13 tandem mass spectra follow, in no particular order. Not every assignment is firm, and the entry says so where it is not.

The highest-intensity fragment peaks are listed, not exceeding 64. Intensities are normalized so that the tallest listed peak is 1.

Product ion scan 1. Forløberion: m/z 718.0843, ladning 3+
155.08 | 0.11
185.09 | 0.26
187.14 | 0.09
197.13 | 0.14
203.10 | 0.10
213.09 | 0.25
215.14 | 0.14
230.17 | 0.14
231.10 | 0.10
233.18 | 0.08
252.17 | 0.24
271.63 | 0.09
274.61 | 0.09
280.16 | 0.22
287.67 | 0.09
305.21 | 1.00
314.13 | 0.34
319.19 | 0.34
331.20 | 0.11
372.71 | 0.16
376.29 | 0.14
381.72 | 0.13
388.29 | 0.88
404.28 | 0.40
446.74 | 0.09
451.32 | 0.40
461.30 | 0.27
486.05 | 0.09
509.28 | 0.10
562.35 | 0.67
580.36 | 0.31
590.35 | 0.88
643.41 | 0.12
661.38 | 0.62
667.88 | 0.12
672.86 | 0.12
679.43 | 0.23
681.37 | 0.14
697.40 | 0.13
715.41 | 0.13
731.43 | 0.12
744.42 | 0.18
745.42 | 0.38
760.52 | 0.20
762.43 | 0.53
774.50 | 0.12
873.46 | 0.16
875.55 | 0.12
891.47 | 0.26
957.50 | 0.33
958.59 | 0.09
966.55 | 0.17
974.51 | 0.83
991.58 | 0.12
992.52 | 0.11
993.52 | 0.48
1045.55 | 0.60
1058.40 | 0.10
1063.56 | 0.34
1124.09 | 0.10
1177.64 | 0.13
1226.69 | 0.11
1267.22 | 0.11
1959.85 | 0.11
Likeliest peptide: unassigned

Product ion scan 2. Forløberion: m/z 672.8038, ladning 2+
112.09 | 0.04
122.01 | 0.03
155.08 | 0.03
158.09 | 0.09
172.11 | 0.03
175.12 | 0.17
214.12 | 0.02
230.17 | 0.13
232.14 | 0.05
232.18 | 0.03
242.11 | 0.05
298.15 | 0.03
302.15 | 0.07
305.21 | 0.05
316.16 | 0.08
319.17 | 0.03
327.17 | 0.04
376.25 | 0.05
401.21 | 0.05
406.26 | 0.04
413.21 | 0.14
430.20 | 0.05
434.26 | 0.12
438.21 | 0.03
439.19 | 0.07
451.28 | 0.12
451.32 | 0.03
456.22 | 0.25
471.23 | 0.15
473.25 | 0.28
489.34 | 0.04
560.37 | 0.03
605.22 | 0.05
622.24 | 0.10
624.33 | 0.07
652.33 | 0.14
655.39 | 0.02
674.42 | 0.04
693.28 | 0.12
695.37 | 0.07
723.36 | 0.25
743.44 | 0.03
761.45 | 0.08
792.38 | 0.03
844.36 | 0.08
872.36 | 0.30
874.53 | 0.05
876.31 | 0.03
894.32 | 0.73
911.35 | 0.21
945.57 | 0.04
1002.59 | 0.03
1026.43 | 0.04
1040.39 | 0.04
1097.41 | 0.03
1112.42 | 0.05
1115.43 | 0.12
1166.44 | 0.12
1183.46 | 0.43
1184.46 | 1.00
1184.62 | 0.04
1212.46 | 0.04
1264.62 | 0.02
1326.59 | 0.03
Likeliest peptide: [+304.2071]-EW[+31.9898]AC[+45.9877]PGSGR
Chance of being right: 0.40
Competing matches: another sequence or form 0.60
Ion assignments: Imm-R-NH3 (112.09) | int PG (155.08) | y1-NH3 (158.09) | y1 (175.12) | y2 (232.14) | int PGS (242.11) | y3-NH3 (302.15) | tag ion (305.21) | y3 (319.17) | a1 (406.26) | b1 (434.26) | y5-NH3 (456.22) | y5 (473.25) | y6-NH3 (605.22) | y6 (622.24) | a2 (624.33) | b2 (652.33) | y7 (693.28) | a3 (695.37) | b3 (723.36) | a4 (844.36) | b4 (872.36) | y8-NH3 (894.32) | y8 (911.35) | b6 (1026.43)

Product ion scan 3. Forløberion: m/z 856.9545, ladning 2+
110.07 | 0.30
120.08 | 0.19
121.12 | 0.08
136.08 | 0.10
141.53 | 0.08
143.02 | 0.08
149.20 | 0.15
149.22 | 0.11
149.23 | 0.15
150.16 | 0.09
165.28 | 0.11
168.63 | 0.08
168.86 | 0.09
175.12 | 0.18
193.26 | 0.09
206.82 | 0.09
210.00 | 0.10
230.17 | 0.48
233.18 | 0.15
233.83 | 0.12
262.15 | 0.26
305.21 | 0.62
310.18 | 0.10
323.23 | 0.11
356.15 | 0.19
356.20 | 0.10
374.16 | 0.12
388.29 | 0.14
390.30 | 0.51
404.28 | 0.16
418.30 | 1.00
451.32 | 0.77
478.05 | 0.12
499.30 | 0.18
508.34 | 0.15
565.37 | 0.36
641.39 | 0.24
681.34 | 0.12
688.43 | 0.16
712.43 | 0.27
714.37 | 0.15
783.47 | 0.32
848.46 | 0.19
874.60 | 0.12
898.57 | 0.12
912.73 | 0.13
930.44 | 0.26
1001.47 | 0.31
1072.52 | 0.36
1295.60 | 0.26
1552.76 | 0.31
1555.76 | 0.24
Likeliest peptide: [+304.2071]-IFC[+45.9877]SEAAW[+3.9949]K[+304.2071]
Chance of being right: 0.40
Competing matches: another sequence or form 0.60
Ion assignments: Imm-F (120.08) | tag ion (305.21) | a1 (390.30) | b1 (418.30) | y1 (451.32) | b2 (565.37) | y2 (641.39) | y3 (712.43) | b3 (714.37) | y4 (783.47) | b5 (930.44) | b6 (1001.47) | b7 (1072.52) | y8 (1295.60)

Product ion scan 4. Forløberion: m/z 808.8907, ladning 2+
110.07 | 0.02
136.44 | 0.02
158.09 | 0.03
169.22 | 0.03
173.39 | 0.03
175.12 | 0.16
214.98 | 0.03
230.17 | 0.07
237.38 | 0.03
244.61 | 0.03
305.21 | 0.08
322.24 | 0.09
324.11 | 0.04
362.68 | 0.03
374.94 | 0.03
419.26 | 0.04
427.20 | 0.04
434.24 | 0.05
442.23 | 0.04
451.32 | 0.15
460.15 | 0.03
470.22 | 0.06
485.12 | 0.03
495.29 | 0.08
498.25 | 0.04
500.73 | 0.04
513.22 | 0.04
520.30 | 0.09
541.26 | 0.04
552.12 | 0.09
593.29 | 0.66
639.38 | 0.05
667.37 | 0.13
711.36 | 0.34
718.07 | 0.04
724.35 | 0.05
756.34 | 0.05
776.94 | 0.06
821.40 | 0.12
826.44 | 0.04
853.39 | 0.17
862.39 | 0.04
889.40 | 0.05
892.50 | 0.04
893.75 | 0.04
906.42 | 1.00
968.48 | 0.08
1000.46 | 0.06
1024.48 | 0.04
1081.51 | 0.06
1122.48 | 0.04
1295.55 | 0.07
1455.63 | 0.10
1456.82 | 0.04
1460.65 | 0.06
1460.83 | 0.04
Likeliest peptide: [+304.2071]-W[+3.9949]TDPTDGVIC[+45.9877]R
Chance of being right: 0.40
Competing matches: another sequence or form 0.60
Ion assignments: y1-NH3 (158.09) | y1 (175.12) | tag ion (305.21) | y2 (324.11) | int PTDGV (470.22) | b1 (495.29) | y5 (593.29) | b3 (711.36) | y8-NH3 (889.40) | y8 (906.42) | b6 (1024.48) | b7 (1081.51) | y10 (1122.48)

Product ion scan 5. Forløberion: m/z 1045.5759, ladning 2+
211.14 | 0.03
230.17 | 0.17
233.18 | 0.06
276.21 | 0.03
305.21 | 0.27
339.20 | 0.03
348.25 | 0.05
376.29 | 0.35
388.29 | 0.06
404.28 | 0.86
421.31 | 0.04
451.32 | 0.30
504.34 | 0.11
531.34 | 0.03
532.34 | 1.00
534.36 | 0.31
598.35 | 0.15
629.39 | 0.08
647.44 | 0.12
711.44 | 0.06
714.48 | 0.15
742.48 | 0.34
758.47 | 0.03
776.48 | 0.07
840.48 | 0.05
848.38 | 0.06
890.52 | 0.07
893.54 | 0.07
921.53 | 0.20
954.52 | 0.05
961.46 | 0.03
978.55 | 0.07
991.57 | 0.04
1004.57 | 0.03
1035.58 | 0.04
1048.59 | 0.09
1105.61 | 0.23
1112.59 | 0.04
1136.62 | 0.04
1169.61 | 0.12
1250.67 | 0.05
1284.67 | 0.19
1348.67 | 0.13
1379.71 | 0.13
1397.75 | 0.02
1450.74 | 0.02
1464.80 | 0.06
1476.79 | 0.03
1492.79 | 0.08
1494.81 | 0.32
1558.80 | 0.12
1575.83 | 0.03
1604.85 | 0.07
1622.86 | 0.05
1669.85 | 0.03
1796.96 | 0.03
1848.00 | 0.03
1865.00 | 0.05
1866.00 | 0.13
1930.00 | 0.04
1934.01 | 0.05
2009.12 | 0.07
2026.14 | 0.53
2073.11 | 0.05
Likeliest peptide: no confident match

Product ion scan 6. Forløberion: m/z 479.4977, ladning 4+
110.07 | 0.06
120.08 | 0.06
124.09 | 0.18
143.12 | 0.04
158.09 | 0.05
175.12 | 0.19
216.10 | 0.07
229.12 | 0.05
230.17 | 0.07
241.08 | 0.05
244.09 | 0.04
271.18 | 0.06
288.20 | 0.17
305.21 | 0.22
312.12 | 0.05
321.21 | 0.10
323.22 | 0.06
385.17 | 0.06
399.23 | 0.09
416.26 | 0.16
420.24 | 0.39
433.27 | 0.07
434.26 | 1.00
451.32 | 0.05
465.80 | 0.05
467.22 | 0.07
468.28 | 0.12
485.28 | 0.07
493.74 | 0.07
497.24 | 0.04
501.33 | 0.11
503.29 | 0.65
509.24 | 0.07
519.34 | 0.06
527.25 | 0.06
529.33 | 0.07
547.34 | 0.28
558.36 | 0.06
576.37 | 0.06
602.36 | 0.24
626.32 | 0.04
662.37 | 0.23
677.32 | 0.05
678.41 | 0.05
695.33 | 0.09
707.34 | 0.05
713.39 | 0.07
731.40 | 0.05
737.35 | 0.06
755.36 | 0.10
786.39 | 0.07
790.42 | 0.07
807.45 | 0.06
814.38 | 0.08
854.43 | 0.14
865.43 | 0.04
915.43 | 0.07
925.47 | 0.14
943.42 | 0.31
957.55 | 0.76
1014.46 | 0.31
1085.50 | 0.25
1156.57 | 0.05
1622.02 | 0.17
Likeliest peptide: (tmtpro)-EIDQEAAVEVSQLR with an aluminium ion in place of three protons (+23.958 Da) (unlocalised)
Chance of being right: 0.90
Ion assignments: y1-NH3 (158.09) | y1 (175.12) | int SQ (216.10) | int ID (229.12) | int DQ (244.09) | y2-NH3 (271.18) | y2 (288.20) | tag ion (305.21) | y3-NH3 (399.23) | y3 (416.26) | b1 (434.26) | y4-H2O (485.28) | y4 (503.29) | a2 (519.34) | b2-H2O (529.33) | b2 (547.34) | y5 (602.36) | b3 (662.37) | y6-H2O (713.39) | y6 (731.40) | b4 (790.42) | a5 (915.43) | b5 (943.42) | b6 (1014.46) | b7 (1085.50)

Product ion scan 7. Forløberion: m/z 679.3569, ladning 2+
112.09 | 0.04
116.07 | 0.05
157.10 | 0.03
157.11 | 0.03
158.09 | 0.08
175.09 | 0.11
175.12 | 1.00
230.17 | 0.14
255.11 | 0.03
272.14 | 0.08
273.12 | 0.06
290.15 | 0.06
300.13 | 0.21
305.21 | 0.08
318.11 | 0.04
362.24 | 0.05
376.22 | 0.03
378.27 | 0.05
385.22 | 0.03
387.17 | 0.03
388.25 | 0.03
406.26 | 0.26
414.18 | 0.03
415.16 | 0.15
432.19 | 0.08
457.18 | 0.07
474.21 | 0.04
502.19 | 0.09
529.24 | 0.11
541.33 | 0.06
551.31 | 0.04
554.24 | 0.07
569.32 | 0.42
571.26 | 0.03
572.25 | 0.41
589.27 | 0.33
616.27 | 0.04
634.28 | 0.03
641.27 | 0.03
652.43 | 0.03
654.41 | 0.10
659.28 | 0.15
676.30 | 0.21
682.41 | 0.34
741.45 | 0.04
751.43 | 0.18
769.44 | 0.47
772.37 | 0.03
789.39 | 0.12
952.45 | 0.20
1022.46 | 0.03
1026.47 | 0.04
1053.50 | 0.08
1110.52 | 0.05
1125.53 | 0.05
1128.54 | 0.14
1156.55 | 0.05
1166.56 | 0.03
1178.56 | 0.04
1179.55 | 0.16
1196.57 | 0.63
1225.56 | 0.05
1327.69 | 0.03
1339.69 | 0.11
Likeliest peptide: (tmtpro)-TYISPW(ox)DR
Chance of being right: 0.55
Competing matches: (tmtpro)-TYISP(ox)WDR 0.20; another sequence or form 0.25
These differ only in where the modification sits.
Ion assignments, taking the likeliest candidate: Imm-R-NH3 (112.09) | y1-H2O (157.11) | y1-NH3 (158.09) | y1 (175.12) | int PW(ox)-CO (272.14) | y2-NH3 (273.12) | y2 (290.15) | int PW(ox) (300.13) | tag ion (305.21) | int W(ox)D (318.11) | a1 (378.27) | int SPW(ox) (387.17) | b1 (406.26) | int PW(ox)D (415.16) | y3-H2O (474.21) | int SPW(ox)D (502.19) | a2 (541.33) | b2-H2O (551.31) | b2 (569.32) | y4-H2O (571.26) | y4-NH3 (572.25) | y4 (589.27) | a3 (654.41) | y5-NH3 (659.28) | y5 (676.30) | b3 (682.41) | a4 (741.45) | b4-H2O (751.43) | b4 (769.44) | y6-NH3 (772.37) | y6 (789.39) | y7 (952.45)

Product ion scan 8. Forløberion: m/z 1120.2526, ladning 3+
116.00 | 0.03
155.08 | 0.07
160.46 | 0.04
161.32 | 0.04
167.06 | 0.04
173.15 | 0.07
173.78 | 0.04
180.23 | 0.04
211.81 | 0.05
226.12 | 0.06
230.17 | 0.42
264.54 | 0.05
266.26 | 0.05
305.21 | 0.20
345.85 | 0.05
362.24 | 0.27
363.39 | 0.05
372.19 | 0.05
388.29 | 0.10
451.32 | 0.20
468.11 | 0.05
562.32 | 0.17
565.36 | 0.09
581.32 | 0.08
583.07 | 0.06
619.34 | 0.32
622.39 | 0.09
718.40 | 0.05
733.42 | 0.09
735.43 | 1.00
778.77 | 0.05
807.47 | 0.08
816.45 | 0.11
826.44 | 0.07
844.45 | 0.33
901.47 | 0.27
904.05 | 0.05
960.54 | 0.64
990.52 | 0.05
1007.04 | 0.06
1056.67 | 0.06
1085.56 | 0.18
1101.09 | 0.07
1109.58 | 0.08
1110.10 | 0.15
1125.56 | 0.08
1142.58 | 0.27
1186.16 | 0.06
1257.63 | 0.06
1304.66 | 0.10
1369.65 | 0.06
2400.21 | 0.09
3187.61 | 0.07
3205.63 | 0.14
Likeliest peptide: (tmtpro)-GP(ox)SGPQGPSGPP(ox)GP(ox)K(tmtpro)GNSGEPGAP(ox)GNK(tmtpro)
Chance of being right: 0.20
Competing matches: (tmtpro)-GP(ox)SGPQGPSGP(ox)P(ox)GPK(tmtpro)GNSGEPGAP(ox)GNK(tmtpro) 0.20; another sequence or form 0.60
These differ only in where the modification sits.
Ion assignments, taking the likeliest candidate: int GP (155.08) | int PQ (226.12) | tag ion (305.21) | b1 (362.24) | y1 (451.32) | b3 (562.32) | y2 (565.36) | b4 (619.34) | y3 (622.39) | y4-NH3 (718.40) | y4 (735.43) | a6 (816.45) | b6-H2O (826.44) | b6 (844.45) | b7 (901.47) | y7 (960.54) | b9 (1085.56) | b10-NH3 (1125.56) | b10 (1142.58)

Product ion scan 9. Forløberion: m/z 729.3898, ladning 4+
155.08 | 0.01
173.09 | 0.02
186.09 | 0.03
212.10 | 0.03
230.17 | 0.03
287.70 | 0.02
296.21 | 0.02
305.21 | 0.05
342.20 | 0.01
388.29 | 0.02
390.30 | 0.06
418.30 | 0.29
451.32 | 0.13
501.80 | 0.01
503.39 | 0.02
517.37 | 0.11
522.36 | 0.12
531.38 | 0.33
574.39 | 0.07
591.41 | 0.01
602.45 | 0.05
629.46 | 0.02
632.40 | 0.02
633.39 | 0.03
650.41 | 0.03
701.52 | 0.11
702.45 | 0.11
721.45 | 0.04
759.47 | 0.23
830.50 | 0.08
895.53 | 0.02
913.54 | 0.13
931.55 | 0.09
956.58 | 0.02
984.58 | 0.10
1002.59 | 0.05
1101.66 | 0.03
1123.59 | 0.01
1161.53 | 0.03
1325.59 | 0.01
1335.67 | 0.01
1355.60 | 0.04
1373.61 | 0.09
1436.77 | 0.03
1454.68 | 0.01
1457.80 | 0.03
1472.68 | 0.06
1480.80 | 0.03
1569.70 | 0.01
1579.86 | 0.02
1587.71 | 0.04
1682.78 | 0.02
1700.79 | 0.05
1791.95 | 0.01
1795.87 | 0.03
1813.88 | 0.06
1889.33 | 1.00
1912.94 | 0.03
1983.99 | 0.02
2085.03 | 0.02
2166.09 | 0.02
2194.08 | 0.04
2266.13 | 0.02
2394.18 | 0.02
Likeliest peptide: (tmtpro)-LVGQGATAVLLDVPDSEGEAQAK(tmtpro), carrying a calcium ion in place of two protons (+37.947 Da) at an undetermined site
Chance of being right: 0.90
Ion assignments: int AT-H2O (155.08) | int AT (173.09) | int GQ (186.09) | tag ion (305.21) | a1 (390.30) | b1 (418.30) | y1 (451.32) | b2 (517.37) | y2 (522.36) | b3 (574.39) | y3-H2O (632.40) | y3-NH3 (633.39) | y3 (650.41) | b4 (702.45) | y4 (721.45) | b5 (759.47) | b6 (830.50) | b7-H2O (913.54) | b7 (931.55) | b8-H2O (984.58) | b8 (1002.59) | b9 (1101.66) | y8 (1123.59) | y10 (1335.67) | b12 (1480.80) | y12-H2O (1569.70) | b13 (1579.86) | y12 (1587.71) | y13-H2O (1682.78) | y13 (1700.79) | b15 (1791.95) | y14-H2O (1795.87) | y14 (1813.88) | y15 (1912.94) | y16 (1983.99) | y17 (2085.03) | a19 (2166.09) | b19 (2194.08)

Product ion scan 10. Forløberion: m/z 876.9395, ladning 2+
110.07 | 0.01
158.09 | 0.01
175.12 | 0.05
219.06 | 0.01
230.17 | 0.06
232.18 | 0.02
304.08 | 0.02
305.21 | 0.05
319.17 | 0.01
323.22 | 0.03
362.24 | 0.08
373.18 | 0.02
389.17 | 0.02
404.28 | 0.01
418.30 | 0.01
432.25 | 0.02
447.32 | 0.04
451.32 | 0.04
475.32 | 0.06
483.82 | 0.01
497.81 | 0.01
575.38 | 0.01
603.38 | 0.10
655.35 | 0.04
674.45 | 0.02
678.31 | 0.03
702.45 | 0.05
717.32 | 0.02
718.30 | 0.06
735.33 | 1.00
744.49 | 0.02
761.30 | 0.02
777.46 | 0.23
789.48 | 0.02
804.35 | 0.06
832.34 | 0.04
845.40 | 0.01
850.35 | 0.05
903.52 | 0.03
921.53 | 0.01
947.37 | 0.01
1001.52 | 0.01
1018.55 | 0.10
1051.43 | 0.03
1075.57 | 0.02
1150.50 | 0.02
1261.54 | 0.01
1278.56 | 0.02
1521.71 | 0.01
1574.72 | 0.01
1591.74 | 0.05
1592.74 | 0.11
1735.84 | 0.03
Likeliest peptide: [+304.2071]-GIQVSNN[+0.9840]GPC[+45.9877]LGSR
Chance of being right: 0.90
Ion assignments: y1-NH3 (158.09) | y1 (175.12) | int GPC[+45.9877] (304.08) | tag ion (305.21) | y3 (319.17) | b1 (362.24) | y4 (432.25) | a2 (447.32) | b2 (475.32) | a3 (575.38) | b3 (603.38) | a4 (674.45) | y6 (678.31) | b4 (702.45) | y7-H2O (717.32) | y7-NH3 (718.30) | y7 (735.33) | b5 (789.48) | y8-H2O (832.34) | y8 (850.35) | b6 (903.52) | y9-NH3 (947.37) | b7-NH3 (1001.52) | b7 (1018.55) | y10 (1051.43) | b8 (1075.57) | y11 (1150.50) | y12-NH3 (1261.54) | y12 (1278.56)

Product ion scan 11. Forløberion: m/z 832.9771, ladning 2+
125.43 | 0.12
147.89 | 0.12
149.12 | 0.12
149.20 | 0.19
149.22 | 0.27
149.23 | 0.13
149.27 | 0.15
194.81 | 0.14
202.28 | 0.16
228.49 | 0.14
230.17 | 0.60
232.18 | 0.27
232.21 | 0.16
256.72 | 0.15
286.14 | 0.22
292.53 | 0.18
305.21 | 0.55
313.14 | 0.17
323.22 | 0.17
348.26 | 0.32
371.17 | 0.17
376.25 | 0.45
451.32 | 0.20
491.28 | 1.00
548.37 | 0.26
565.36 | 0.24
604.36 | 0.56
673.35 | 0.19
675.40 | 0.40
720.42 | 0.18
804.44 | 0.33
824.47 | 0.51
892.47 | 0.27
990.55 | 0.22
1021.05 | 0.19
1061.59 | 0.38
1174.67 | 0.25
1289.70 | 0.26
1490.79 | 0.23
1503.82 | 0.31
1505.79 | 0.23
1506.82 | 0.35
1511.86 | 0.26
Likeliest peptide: (tmtpro)-ADIAES(-h2o)QVNK(tmtpro)
Chance of being right: 0.85
Competing matches: another sequence or form 0.15
Mods: a TMTpro tag on the N-terminus, dehydration on S6 and a TMTpro tag on K10
Chemical formula: C60[13C]14H123N15[15N]4O23
Order not shown by the fragments: S6-V8
Ion assignments: tag ion (305.21) | a1 (348.26) | b1 (376.25) | y1 (451.32) | b2 (491.28) | y2 (565.36) | b3 (604.36) | b4 (675.40) | b5 (804.44) | parent-NH3²⁺ (824.47) | y6 (990.55) | y7 (1061.59) | y8 (1174.67) | y9 (1289.70)

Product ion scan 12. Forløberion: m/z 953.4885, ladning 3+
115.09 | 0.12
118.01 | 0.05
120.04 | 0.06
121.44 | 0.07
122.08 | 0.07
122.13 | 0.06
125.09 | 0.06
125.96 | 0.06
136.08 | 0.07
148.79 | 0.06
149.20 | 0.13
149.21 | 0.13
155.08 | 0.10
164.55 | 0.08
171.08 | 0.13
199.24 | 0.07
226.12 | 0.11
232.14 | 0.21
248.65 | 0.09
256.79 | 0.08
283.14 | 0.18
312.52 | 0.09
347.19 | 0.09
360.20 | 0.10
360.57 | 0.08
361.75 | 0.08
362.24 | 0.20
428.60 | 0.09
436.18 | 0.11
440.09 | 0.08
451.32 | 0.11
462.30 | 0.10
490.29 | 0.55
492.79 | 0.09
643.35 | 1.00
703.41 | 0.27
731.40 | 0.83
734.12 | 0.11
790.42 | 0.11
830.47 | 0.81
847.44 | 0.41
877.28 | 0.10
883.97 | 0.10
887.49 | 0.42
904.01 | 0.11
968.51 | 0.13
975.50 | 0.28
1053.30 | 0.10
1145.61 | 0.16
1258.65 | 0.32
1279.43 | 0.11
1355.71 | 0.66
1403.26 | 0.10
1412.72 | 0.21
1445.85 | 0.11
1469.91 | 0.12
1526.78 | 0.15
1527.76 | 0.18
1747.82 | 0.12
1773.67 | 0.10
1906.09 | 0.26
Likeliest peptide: (tmtpro)-GQP(ox)GAVGPQGYNGPP(ox)GLQGFP(ox)GLQGR
Chance of being right: 0.70
Competing matches: another sequence or form 0.30
Ion assignments: Imm-Y (136.08) | int GP (155.08) | int P(ox)G (171.08) | int PQ (226.12) | y2 (232.14) | int GPQ (283.14) | y3 (360.20) | b1 (362.24) | a2 (462.30) | b2 (490.29) | y6 (643.35) | a5 (703.41) | b5 (731.40) | y7 (790.42) | b6 (830.47) | y8 (847.44) | b7 (887.49) | y9 (975.50) | y11 (1145.61) | y12 (1258.65) | y13 (1355.71) | y14 (1412.72) | y15 (1526.78)

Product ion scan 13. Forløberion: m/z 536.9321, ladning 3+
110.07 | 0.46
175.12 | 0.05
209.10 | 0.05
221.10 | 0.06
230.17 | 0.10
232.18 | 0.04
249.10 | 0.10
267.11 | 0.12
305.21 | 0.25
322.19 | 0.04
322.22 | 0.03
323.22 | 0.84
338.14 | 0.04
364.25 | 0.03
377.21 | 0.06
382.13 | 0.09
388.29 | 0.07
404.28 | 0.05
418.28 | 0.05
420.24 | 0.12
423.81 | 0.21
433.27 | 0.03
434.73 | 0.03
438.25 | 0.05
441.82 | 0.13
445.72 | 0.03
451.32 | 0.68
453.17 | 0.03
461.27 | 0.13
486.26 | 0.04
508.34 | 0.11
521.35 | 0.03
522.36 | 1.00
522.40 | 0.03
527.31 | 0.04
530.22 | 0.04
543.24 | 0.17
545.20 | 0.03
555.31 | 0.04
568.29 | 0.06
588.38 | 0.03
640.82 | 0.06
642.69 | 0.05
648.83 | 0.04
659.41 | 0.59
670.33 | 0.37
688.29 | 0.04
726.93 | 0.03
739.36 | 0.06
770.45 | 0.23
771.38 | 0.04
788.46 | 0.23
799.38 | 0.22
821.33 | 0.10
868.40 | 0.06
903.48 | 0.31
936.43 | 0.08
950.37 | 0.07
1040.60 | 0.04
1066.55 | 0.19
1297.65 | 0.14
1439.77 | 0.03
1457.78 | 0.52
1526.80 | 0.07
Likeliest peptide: [+304.2071]-C[+47.9847]SYDEHAK[+304.2071]
Chance of being right: 0.40
Competing matches: another sequence or form 0.60
Ion assignments: Imm-H (110.07) | int HA (209.10) | int EH-H2O (249.10) | int EH (267.11) | tag ion (305.21) | int EHA (338.14) | int DEH (382.13) | y1 (451.32) | int DEHA (453.17) | y2 (522.36) | b2 (543.24) | int YDEH (545.20) | y7-H2O²⁺ (568.29) | y3 (659.41) | b3-H2O (688.29) | y4-H2O (770.45) | y4 (788.46) | b4 (821.33) | y5 (903.48) | b5 (950.37) | y6 (1066.55)

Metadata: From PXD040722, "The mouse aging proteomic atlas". The sample material stems from Mus musculus. The enzyme used for digestion was trypsin. MS used: Orbitrap Fusion Lumos.